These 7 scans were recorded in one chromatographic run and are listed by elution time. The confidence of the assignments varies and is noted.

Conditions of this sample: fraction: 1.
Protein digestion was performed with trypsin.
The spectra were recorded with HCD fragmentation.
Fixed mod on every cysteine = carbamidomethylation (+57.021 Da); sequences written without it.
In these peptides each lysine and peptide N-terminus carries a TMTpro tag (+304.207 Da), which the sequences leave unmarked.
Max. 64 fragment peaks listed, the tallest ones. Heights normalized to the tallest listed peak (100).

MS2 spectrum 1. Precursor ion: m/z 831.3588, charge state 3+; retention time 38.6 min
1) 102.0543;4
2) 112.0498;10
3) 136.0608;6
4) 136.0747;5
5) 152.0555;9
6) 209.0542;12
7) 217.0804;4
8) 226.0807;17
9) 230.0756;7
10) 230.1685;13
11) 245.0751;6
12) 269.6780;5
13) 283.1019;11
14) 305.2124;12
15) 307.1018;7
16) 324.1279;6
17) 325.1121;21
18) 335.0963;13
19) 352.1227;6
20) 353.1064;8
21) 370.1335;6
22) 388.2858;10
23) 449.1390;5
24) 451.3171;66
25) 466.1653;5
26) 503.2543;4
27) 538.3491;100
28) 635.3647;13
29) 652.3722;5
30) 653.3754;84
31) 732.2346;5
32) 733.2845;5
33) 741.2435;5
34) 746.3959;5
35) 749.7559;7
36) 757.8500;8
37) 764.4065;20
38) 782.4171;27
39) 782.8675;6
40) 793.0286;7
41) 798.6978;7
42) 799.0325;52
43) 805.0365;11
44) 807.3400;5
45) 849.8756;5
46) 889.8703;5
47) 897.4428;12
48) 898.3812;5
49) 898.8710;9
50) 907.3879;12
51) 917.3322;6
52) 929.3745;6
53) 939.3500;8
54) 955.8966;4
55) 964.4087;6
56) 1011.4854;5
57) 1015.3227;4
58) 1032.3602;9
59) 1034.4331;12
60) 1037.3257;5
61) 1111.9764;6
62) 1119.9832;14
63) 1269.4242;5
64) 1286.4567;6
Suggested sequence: GSNDS[Phospho]DRYSDNDEDSK
Assignment confidence: 30%
Runners-up: GSNDSDRYS[Phospho]DNDEDSK, probability 30%; GS[Phospho]NDSDRYSDNDEDSK, probability 25%; GSNDSDRY[Phospho]SDNDEDSK, probability 5%
Positional isomers that this scan does not fully resolve.
Identified fragments (best match):
* 538.35 = y2
* 653.38 = y3
* 451.32 = y1
* 782.42 = y4
* 764.41 = y4-H2O
* 635.36 = y3-H2O
* 305.21 = cleaved tag
* 897.44 = y5
* 898.87 = y12-H2O^2
* 757.85 = y10-H2O^2
* 230.08 = int. ND
* 798.70 = prec-H3PO4^3
* 245.08 = int. DE
* 136.07 = Y immonium
* 1011.49 = y6
* 269.68 = y2^2
* 217.08 = int. DE-CO
* 102.05 = E immonium

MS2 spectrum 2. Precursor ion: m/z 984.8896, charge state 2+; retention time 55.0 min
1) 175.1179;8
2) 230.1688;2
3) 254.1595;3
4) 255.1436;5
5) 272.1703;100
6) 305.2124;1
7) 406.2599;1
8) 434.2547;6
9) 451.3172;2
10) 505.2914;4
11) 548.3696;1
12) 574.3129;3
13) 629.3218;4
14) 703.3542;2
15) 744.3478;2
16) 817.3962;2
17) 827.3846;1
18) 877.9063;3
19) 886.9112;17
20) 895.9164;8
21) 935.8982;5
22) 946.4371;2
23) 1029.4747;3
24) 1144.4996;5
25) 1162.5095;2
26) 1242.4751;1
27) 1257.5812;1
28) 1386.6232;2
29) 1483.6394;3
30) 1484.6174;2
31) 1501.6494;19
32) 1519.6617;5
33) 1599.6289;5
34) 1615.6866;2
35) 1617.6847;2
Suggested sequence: EAS[Phospho]ENET[Phospho]DIEDPR
Assignment confidence: 98%
Calculated mass: 1967.7723 Da
Backbone bonds with an ion: 6 of 12
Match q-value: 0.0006
Identified fragments:
* 272.17 = y2
* 175.12 = y1
* 434.25 = b1
* 935.90 = prec-H3PO4^2
* 255.14 = y2-NH3
* 1599.63 = b11-H3PO4
* 629.32 = y5
* 505.29 = b2
* 574.31 = b3-H3PO4
* 254.16 = y2-H2O
* 946.44 = b6-H3PO4
* 703.35 = b4-H3PO4
* 817.40 = b5-H3PO4
* 744.35 = y6
* 827.38 = y7-H3PO4
* 305.21 = cleaved tag
* 1242.48 = b8-H3PO4
* 406.26 = a1

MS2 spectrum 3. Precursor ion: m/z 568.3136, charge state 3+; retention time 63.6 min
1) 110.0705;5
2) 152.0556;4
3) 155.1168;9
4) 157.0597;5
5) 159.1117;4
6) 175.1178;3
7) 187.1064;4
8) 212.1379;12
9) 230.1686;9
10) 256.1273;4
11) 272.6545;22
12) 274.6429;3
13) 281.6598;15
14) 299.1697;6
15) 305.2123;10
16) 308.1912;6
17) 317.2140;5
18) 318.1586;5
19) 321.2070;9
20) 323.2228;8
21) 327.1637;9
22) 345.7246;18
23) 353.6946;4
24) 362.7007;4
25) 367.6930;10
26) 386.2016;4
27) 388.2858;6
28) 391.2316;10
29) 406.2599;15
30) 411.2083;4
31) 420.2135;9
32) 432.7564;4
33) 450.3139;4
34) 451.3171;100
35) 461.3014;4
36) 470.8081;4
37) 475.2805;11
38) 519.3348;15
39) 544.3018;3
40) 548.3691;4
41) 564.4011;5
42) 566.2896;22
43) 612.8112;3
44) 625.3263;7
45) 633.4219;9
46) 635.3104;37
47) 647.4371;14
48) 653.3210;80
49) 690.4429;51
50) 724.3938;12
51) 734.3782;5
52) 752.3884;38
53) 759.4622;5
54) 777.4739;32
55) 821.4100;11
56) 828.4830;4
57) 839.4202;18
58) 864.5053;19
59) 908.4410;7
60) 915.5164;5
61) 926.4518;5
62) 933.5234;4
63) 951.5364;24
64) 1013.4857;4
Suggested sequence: TCSVSSSGS[Dehydrated]IK
Assignment confidence: 90%
Calculated mass: 1701.9217 Da
Backbone bonds with an ion: 10 of 10
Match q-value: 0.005
Identified fragments:
* 451.32 = y1
* 653.32 = b3
* 690.44 = y4
* 752.39 = b4
* 635.31 = b3-H2O
* 777.47 = y5
* 951.54 = y7
* 566.29 = b2
* 864.51 = y6
* 345.72 = y4^2
* 839.42 = b5
* 406.26 = b1
* 724.39 = a4
* 821.41 = b5-H2O
* 305.21 = cleaved tag
* 327.16 = int. SGS[Dehydrated]I
* 633.42 = y3
* 908.44 = b6-H2O
* 625.33 = a3
* 564.40 = y2
* 926.45 = b6
* 734.38 = b4-H2O
* 759.46 = y5-H2O
* 317.21 = y3^2
* 432.76 = y6^2
* 187.11 = int. SV
* 1013.49 = b7
* 159.11 = int. SV-CO
* 933.52 = y7-H2O

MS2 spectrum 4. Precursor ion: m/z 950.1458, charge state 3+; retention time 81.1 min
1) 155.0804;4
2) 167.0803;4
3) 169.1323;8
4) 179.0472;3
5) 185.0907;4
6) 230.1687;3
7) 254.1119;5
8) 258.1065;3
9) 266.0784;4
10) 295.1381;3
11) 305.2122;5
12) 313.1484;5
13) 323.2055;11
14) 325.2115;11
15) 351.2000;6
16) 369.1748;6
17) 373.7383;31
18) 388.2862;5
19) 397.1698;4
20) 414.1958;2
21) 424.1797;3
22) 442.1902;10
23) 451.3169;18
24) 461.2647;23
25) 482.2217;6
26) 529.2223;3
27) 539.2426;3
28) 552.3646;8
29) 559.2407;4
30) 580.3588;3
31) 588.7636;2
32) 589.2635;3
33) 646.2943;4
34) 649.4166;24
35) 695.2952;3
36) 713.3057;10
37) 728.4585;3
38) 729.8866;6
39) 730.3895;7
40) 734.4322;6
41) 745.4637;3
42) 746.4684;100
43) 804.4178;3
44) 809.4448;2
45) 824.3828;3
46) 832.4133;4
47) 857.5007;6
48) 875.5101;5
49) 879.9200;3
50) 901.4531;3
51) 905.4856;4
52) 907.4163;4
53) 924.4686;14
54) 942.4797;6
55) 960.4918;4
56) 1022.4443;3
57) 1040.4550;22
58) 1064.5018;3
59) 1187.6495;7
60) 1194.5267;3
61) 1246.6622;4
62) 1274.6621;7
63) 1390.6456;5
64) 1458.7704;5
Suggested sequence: SS[Phospho]PPATDPGPVPSSPSQEPPTK
Assignment confidence: 90%
Runners-up: S[Phospho]SPPATDPGPVPSSPSQEPPTK, probability 5%
Positional isomers that this scan does not fully resolve.
Calculated mass: 2847.4189 Da
Backbone bonds with an ion: 11 of 21
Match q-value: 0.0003
Identified fragments (best match):
* 746.47 = y4
* 373.74 = y4^2
* 649.42 = y3
* 461.26 = b2-H3PO4
* 1040.46 = b7
* 451.32 = y1
* 325.21 = y3^2
* 442.19 = int. PSQE
* 552.36 = y2
* 1187.65 = y8
* 730.39 = y11^2 13C
* 482.22 = int. PPATD
* 857.50 = y5-H2O
* 351.20 = int. PGPV
* 942.48 = b7-H3PO4
* 729.89 = y11^2
* 369.17 = int. PSSP
* 305.21 = cleaved tag
* 1458.77 = y11
* 1390.65 = b11
* 313.15 = int. PSQ
* 875.51 = y5
* 185.09 = int. PS
* 155.08 = int. PG
* 559.24 = b2
* 907.42 = b6-H2O
* 167.08 = int. PS-H2O
* 1022.44 = b7-H2O
* 728.46 = y4-H2O
* 1194.53 = b9
* 824.38 = b5
* 539.24 = int. PSQEP
* 295.14 = int. PSQ-H2O
* 258.11 = int. QE

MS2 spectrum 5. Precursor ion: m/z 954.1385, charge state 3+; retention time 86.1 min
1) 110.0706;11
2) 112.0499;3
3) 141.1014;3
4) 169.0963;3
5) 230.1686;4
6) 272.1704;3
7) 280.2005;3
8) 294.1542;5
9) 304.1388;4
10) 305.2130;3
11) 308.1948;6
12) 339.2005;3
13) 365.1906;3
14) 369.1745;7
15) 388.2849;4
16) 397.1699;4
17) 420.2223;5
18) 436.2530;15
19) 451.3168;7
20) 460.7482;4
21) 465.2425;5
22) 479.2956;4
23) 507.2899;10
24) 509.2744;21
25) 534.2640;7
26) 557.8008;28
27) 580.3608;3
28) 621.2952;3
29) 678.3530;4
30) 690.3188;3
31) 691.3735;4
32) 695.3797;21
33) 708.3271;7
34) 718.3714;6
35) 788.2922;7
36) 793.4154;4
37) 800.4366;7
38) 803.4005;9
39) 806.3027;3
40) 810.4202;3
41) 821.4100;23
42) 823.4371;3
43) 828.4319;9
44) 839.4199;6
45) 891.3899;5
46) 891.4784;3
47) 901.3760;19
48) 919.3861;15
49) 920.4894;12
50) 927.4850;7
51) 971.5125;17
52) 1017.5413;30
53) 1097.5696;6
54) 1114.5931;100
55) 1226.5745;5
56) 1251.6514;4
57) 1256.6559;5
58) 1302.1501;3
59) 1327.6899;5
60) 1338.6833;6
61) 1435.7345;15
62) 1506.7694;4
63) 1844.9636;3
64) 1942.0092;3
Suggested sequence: CS[Phospho]SSLPPIQAPSHPPPQPPTQPR
Assignment confidence: 90%
Runners-up: CSS[Phospho]SLPPIQAPSHPPPQPPTQPR, probability 10%
Positional isomers that this scan does not fully resolve.
Calculated mass: 2859.4064 Da
Backbone bonds with an ion: 15 of 22
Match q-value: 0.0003
Identified fragments (best match):
* 1114.59 = y10
* 1017.54 = y9
* 557.80 = y10^2
* 821.41 = b5-H3PO4
* 509.27 = y9^2
* 695.38 = y6
* 901.38 = b5-H2O
* 971.51 = y18^2
* 919.39 = b5
* 1435.73 = y13
* 436.25 = int. PPIQ
* 920.49 = y8
* 110.07 = H immonium
* 507.29 = int. PPIQA
* 708.33 = b4-H3PO4
* 534.26 = b2-H3PO4
* 788.29 = b4-H2O
* 718.37 = y13^2
* 1097.57 = y10-NH3
* 308.19 = int. LPP
* 1338.68 = y12
* 1226.57 = b8
* 1327.69 = b10-H3PO4
* 891.39 = a5
* 420.22 = int. PPPQ
* 465.24 = b1
* 1256.66 = b9-H3PO4
* 1506.77 = y14
* 1251.65 = y11
* 678.35 = y6-NH3
* 460.75 = y8^2
* 621.30 = b3-H3PO4
* 339.20 = int. PIQ
* 823.44 = y7
* 272.17 = y2
* 305.21 = cleaved tag
* 169.10 = int. AP
* 1942.01 = y18
* 141.10 = int. AP-CO
* 806.30 = b4
* 1844.96 = y17

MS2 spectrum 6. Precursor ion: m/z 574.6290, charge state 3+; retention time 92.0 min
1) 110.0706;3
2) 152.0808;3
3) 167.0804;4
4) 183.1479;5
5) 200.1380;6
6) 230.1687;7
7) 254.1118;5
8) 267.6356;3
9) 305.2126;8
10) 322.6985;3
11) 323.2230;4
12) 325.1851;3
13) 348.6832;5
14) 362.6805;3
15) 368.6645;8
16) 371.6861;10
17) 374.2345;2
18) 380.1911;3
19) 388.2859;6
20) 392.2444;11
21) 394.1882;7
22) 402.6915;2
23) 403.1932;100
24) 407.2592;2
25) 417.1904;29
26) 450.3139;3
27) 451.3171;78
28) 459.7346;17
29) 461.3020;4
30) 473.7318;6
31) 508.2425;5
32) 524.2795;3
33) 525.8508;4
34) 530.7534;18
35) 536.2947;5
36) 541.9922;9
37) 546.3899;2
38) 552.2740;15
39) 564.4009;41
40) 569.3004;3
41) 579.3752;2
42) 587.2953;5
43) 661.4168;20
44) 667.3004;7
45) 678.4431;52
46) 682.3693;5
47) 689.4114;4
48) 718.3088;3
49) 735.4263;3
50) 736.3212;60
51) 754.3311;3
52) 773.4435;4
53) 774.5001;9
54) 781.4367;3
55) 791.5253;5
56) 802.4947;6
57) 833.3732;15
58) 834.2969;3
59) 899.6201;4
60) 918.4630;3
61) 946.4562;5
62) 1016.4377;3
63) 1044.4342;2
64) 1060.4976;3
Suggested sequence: SCDS[Phospho]PLNLK
Assignment confidence: 99%
Calculated mass: 1720.8716 Da
Backbone bonds with an ion: 8 of 8
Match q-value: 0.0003
Identified fragments:
* 451.32 = y1
* 736.32 = b4-H3PO4
* 678.44 = y3
* 564.40 = y2
* 661.42 = y3-NH3
* 833.37 = b5-H3PO4
* 552.27 = b2
* 392.24 = b1
* 774.50 = y4-NH3
* 305.21 = cleaved tag
* 667.30 = b3
* 946.46 = b6-H3PO4
* 791.53 = y4
* 1060.50 = b7-H3PO4
* 1016.44 = a6
* 834.30 = b4
* 325.19 = int. PLN
* 524.28 = a2
* 546.39 = y2-H2O
* 1044.43 = b6

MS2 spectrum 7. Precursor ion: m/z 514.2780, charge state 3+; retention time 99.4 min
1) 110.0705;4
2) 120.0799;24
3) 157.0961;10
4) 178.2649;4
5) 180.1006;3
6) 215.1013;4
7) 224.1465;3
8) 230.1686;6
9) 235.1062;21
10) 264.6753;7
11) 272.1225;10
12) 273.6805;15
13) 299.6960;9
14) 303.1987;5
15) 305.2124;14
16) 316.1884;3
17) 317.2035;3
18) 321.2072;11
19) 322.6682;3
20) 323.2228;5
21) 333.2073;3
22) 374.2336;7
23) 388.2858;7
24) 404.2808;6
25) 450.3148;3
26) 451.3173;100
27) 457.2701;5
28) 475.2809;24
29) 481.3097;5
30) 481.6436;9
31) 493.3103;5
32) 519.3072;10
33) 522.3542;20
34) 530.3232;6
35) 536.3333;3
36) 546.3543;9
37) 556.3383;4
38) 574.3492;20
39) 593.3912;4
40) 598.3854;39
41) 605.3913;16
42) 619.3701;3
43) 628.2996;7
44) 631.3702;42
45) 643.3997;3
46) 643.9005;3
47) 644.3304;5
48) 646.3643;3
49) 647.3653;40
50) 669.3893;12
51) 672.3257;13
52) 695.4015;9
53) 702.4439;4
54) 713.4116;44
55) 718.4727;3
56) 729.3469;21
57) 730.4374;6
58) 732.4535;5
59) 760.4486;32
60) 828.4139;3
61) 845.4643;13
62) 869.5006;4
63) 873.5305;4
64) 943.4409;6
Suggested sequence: S[Phospho]TVGVDFK
Assignment confidence: 85%
Runners-up: ST[Phospho]VGVDFK, probability 15%
Positional isomers that this scan does not fully resolve.
Calculated mass: 1539.8195 Da
Backbone bonds with an ion: 5 of 7
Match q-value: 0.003
Identified fragments (best match):
* 451.32 = y1
* 713.41 = y3
* 631.37 = b4-H3PO4
* 598.39 = y2
* 120.08 = F immonium
* 475.28 = b2-H3PO4
* 729.35 = b4
* 574.35 = b3-H3PO4
* 305.21 = cleaved tag
* 845.46 = b6-H3PO4
* 672.33 = b3
* 157.10 = int. VG
* 272.12 = int. GVD
* 695.40 = y3-H2O
* 299.70 = y2^2
* 730.44 = b5-H3PO4
* 943.44 = b6
* 644.33 = a3
* 215.10 = int. VD
* 869.50 = y5
* 828.41 = b5